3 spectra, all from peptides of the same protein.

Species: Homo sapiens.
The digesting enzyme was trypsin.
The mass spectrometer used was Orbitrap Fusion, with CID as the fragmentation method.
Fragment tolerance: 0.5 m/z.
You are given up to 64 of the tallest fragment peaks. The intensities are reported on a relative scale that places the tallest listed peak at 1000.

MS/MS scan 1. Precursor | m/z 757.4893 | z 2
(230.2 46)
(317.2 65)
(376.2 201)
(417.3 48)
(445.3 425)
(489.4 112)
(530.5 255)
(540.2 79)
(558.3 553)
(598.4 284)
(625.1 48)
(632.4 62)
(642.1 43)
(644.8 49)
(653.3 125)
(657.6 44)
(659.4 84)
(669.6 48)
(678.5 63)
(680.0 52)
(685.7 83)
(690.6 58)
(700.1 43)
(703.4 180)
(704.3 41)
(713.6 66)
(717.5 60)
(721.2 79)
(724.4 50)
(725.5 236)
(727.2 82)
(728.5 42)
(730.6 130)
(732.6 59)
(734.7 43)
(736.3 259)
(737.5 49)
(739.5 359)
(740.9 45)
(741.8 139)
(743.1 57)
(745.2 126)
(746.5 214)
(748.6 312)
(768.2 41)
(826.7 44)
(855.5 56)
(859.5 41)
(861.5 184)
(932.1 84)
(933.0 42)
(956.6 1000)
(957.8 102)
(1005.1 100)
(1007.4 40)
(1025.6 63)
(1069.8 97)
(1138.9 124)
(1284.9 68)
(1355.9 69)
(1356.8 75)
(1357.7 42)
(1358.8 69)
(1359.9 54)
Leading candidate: (tmt)-SQIPLSK(ac)IK(tmt)
Chance of being right: 0.99
Peak labels:
(230.2 46) (?)
(317.2 65) (b1)
(376.2 201) (y1)
(417.3 48) (a2)
(445.3 425) (b2)
(489.4 112) (y2)
(530.5 255) (a3)
(540.2 79) (?)
(558.3 553) (b3)
(598.4 284) (?)
(625.1 48) (?)
(632.4 62) (?)
(642.1 43) (?)
(644.8 49) (?)
(653.3 125) (?)
(657.6 44) (?)
(659.4 84) (y3)
(669.6 48) (?)
(678.5 63) (?)
(680.0 52) (?)
(685.7 83) (?)
(690.6 58) (?)
(700.1 43) (?)
(703.4 180) (?)
(704.3 41) (?)
(713.6 66) (?)
(717.5 60) (?)
(721.2 79) (?)
(724.4 50) (?)
(725.5 236) (?)
(727.2 82) (?)
(728.5 42) (y4-H2O)
(730.6 130) (?)
(732.6 59) (?)
(734.7 43) (?)
(736.3 259) (?)
(737.5 49) (?)
(739.5 359) (?)
(740.9 45) (?)
(741.8 139) (?)
(743.1 57) (?)
(745.2 126) (?)
(746.5 214) (y4)
(748.6 312) (precursor-H2O++)
(768.2 41) (?)
(826.7 44) (?)
(855.5 56) (b6)
(859.5 41) (y5)
(861.5 184) (?)
(932.1 84) (?)
(933.0 42) (?)
(956.6 1000) (y6)
(957.8 102) (?)
(1005.1 100) (?)
(1007.4 40) (?)
(1025.6 63) (b7)
(1069.8 97) (y7)
(1138.9 124) (b8)
(1284.9 68) (?)
(1355.9 69) (?)
(1356.8 75) (?)
(1357.7 42) (?)
(1358.8 69) (?)
(1359.9 54) (?)

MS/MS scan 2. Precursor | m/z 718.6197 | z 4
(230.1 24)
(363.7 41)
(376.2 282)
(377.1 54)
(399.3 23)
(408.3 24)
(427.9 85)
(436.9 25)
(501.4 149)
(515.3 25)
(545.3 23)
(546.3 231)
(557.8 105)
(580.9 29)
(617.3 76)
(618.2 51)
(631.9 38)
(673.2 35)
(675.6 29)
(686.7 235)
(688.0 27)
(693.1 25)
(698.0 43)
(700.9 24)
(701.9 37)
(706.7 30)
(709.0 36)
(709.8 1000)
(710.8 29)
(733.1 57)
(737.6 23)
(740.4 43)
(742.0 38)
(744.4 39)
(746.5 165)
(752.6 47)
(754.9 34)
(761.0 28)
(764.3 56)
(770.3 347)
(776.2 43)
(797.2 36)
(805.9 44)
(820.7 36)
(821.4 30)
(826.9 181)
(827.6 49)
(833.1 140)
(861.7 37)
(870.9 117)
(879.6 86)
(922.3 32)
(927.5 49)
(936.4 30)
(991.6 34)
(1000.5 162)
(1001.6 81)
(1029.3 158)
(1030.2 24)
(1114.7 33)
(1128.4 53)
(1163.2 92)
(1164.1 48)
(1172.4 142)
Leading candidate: (tmt)-DQVTAQEIFQDNHEDGPTAK(ac)K(tmt)
Chance of being right: 0.99
Peak labels:
(230.1 24) (?)
(363.7 41) (?)
(376.2 282) (y1)
(377.1 54) (y1 13C)
(399.3 23) (?)
(408.3 24) (?)
(427.9 85) (?)
(436.9 25) (?)
(501.4 149) (b7++)
(515.3 25) (?)
(545.3 23) (?)
(546.3 231) (y2)
(557.8 105) (b8++)
(580.9 29) (?)
(617.3 76) (y3)
(618.2 51) (?)
(631.9 38) (?)
(673.2 35) (b4)
(675.6 29) (?)
(686.7 235) (?)
(688.0 27) (?)
(693.1 25) (?)
(698.0 43) (?)
(700.9 24) (?)
(701.9 37) (?)
(706.7 30) (?)
(709.0 36) (?)
(709.8 1000) (?)
(710.8 29) (?)
(733.1 57) (?)
(737.6 23) (?)
(740.4 43) (?)
(742.0 38) (y11++)
(744.4 39) (b5)
(746.5 165) (?)
(752.6 47) (?)
(754.9 34) (?)
(761.0 28) (?)
(764.3 56) (?)
(770.3 347) (?)
(776.2 43) (?)
(797.2 36) (?)
(805.9 44) (y12++)
(820.7 36) (?)
(821.4 30) (?)
(826.9 181) (?)
(827.6 49) (?)
(833.1 140) (b20+++)
(861.7 37) (?)
(870.9 117) (?)
(879.6 86) (y13++)
(922.3 32) (?)
(927.5 49) (?)
(936.4 30) (?)
(991.6 34) (?)
(1000.5 162) (b15++ or y15++)
(1001.6 81) (?)
(1029.3 158) (b16++)
(1030.2 24) (?)
(1114.7 33) (b8)
(1128.4 53) (?)
(1163.2 92) (?)
(1164.1 48) (?)
(1172.4 142) (?)

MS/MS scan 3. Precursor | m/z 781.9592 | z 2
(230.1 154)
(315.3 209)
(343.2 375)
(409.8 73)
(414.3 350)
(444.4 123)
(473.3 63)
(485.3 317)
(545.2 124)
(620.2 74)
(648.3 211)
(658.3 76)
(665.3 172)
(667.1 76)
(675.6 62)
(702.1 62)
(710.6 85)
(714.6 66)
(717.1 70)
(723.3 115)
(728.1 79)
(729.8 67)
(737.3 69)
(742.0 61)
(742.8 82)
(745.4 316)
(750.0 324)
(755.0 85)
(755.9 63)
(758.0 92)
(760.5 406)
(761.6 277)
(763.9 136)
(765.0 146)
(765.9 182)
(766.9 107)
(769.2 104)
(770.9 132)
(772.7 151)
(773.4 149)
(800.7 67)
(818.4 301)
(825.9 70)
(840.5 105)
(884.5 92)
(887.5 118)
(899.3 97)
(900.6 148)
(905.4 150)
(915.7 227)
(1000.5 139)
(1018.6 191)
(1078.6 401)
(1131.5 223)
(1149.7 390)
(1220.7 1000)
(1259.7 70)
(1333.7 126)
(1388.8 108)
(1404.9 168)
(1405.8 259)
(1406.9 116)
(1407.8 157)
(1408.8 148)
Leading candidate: (tmt)-IAAYK(ac)SILQER
Chance of being right: 0.99
Peak labels:
(230.1 154) (?)
(315.3 209) (a1)
(343.2 375) (b1)
(409.8 73) (b5++)
(414.3 350) (b2)
(444.4 123) (?)
(473.3 63) (?)
(485.3 317) (b3)
(545.2 124) (y4)
(620.2 74) (?)
(648.3 211) (b4)
(658.3 76) (y5)
(665.3 172) (?)
(667.1 76) (?)
(675.6 62) (?)
(702.1 62) (?)
(710.6 85) (?)
(714.6 66) (?)
(717.1 70) (?)
(723.3 115) (?)
(728.1 79) (?)
(729.8 67) (?)
(737.3 69) (?)
(742.0 61) (?)
(742.8 82) (?)
(745.4 316) (y6)
(750.0 324) (?)
(755.0 85) (?)
(755.9 63) (?)
(758.0 92) (?)
(760.5 406) (?)
(761.6 277) (?)
(763.9 136) (?)
(765.0 146) (?)
(765.9 182) (?)
(766.9 107) (?)
(769.2 104) (?)
(770.9 132) (?)
(772.7 151) (?)
(773.4 149) (?)
(800.7 67) (?)
(818.4 301) (b5)
(825.9 70) (?)
(840.5 105) (?)
(884.5 92) (?)
(887.5 118) (b6-H2O)
(899.3 97) (?)
(900.6 148) (?)
(905.4 150) (?)
(915.7 227) (?)
(1000.5 139) (b7-H2O)
(1018.6 191) (b7)
(1078.6 401) (y8)
(1131.5 223) (b8 or y9-H2O)
(1149.7 390) (y9)
(1220.7 1000) (y10)
(1259.7 70) (b9)
(1333.7 126) (?)
(1388.8 108) (b10)
(1404.9 168) (?)
(1405.8 259) (?)
(1406.9 116) (?)
(1407.8 157) (?)
(1408.8 148) (?)

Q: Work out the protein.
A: X-ray repair cross-complementing protein 5 (XRCC5, P13010).

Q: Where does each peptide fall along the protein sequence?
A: IAAYKSILQER (261-271), SQIPLSKIK (526-534), DQVTAQEIFQDNHEDGPTAKK (546-566).

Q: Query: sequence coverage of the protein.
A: Out of 732 residues, 41; that is 6%.